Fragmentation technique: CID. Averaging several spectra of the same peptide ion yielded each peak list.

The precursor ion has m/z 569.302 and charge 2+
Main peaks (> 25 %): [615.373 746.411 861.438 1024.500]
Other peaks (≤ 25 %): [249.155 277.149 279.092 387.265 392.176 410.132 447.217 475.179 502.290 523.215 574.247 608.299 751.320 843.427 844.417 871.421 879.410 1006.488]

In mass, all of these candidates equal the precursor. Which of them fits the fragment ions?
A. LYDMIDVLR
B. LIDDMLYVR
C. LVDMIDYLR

Candidate A, LYDMIDVLR.

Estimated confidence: 0.99
Peak assignments: 249.155 is a2, 277.149 is b2, 279.092 is int(YD), 387.265 is y3, 392.176 is b3, 410.132 is int(YDM), 475.179 is int(DMID), 502.290 is y4, 523.215 is b4, 615.373 is y5, 746.411 is y6, 751.320 is b6, 843.427 is y7-H2O, 844.417 is y7-NH3, 861.438 is y7, 1006.488 is y8-H2O, 1024.500 is y8